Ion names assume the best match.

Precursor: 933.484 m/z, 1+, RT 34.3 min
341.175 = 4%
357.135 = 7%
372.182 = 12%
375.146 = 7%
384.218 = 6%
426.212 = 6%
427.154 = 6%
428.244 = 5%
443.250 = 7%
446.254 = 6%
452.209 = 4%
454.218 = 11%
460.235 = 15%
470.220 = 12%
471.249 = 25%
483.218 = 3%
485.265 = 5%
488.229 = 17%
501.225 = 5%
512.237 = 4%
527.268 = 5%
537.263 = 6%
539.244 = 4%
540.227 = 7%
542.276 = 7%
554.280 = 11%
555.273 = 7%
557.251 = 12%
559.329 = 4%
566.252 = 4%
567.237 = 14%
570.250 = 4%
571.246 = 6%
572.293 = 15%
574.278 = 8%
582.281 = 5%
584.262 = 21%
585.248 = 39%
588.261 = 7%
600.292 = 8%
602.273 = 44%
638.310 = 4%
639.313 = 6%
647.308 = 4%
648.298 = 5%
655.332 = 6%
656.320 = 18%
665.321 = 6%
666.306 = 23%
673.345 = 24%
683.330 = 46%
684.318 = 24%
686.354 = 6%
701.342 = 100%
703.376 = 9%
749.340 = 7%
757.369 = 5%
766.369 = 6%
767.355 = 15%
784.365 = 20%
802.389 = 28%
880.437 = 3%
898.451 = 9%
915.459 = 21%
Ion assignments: 446.254 -> y(4), 559.329 -> y(5) +L, 703.376 -> y(7) +SG, 375.146 -> b(4), 488.229 -> b(5) +L, 602.273 -> b(6) +N, 701.342 -> b(7) +V, 802.389 -> b(8) +T, 428.244 -> y(4)-18, 686.354 -> y(7)-17, 357.135 -> b(4)-18, 470.220 -> b(5)-18, 584.262 -> b(6)-18, 585.248 -> b(6)-17, 683.330 -> b(7)-18, 684.318 -> b(7)-17, 784.365 -> b(8)-18, 460.235 -> a(5), 574.278 -> a(6), 673.345 -> a(7), 915.459 -> precursor-18, 372.182 -> internal-SGLN, 384.218 -> internal-GLNV
Proposed peptide: TESGLNVTL 99%
Modifications: none | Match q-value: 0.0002 | Protein's organism: Homo sapiens | Precursor neutral mass: 932.477 Da | Order taken from the database: T1-E2, S3-G4

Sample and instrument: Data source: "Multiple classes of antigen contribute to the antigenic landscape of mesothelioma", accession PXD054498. Sample source (organism): Homo sapiens. Sample details: material: pleural effusion cells; clinical group: epithelioid malignant pleural mesothelioma; extract: HLA class I peptides (W6/32 immunoprecipitation). The analysis was done without digesting the sample with a protease. MS instrument: Bruker Daltonics timsTOF series.